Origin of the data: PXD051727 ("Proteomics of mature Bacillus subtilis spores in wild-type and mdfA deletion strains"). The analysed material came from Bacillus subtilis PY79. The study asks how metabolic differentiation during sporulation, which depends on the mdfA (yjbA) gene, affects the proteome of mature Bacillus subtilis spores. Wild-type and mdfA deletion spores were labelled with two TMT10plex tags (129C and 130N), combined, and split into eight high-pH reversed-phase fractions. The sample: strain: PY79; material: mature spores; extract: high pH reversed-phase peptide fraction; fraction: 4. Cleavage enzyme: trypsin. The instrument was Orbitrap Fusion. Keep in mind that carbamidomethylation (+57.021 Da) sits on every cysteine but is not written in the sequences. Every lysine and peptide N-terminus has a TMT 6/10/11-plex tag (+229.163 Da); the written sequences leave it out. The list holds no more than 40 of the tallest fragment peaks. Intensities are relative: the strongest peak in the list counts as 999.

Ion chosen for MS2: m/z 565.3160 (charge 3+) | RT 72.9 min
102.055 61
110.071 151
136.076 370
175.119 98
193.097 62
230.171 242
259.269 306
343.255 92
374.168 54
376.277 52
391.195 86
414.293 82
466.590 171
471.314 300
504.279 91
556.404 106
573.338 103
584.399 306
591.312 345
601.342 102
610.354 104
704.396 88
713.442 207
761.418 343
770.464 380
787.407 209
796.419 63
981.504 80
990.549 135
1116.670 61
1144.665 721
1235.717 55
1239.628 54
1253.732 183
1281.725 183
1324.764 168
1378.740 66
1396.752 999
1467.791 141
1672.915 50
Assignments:
mz,ion
175.12,y1 +R
391.20,y3 +SE
504.28,y4 +I
591.31,y5 +S
704.40,y6 +L
761.42,y7 +G
981.50,y9 +GY
343.26,b1 +I
414.29,b2 +A
471.31,b3 +G
584.40,b4 +L
713.44,b5 +E
770.46,b6 +G
990.55,b8 +YG
374.17,y3-NH3
556.40,a4
102.06,immonium E
136.08,immonium Y
230.17,tag ion
Hits:
#1 IAGLEGYGLSISER 0.99
Mods: only the fixed ones
Calculated mass: 1692.9249 Da
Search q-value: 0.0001
Protein match: Riboflavin biosynthesis protein RibBA (ribBA, P17620)
Measured neutral mass: 1692.926 Da
Order not shown by the fragments: S12-E13